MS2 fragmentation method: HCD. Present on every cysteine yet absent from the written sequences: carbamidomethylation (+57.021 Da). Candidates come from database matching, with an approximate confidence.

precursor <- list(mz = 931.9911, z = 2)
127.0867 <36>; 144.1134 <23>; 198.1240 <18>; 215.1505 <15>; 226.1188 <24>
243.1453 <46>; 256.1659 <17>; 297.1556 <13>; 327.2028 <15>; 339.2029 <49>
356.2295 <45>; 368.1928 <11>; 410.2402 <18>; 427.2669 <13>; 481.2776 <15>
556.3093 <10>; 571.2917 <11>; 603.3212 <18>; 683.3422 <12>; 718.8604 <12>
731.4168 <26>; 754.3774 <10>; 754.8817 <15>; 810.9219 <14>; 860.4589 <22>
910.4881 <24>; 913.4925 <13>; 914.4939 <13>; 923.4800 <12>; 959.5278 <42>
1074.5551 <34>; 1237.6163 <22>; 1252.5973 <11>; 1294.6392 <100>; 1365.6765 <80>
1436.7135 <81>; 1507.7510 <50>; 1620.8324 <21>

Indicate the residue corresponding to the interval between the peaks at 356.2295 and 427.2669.
Here the gap is 71.0374, a match for alanine (A) with its residue mass of 71.0371.

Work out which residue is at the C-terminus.
L/I, that is, leucine or isoleucine.

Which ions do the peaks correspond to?
1294.64 y11 | 1436.71 y13 | 1365.68 y12 | 1507.75 y14 | 339.20 b3-NH3 | 243.15 b2 | 356.23 b3 | 959.53 y8 | 1074.56 y9 | 731.42 y6 | 226.12 b2-NH3 | 144.11 a1 | 1237.62 y10 | 860.46 y7 | 1620.83 y15 | 410.24 b4-NH3 | 603.32 y5 | 256.17 internal ALA | 215.15 a2 | 481.28 b5-NH3 | 754.88 y14^2 iso1 | 327.20 internal ALAA | 810.92 y15^2 | 427.27 b4 | 923.48 prec-NH3^2 | 683.34 y12^2 | 718.86 y13^2 | 754.38 y14^2

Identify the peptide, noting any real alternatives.
[Carbamyl]-KALAAAGYDVEKNNSRI
Assignment confidence: 99%

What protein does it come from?
Histone H1.4 (H1-4, P10412), residues 64 to 80 (shared; other genes: 4).

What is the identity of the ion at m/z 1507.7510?
The ion at m/z 1507.7510 is y14, corresponding to the last 14 residues (AAAGYDVEKNNSRI), charge 1+.

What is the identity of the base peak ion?
m/z: 1294.6392 | Ion: y11 | Description: the last 11 residues (GYDVEKNNSRI), charge 1+

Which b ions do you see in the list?
b2, b3 and b4.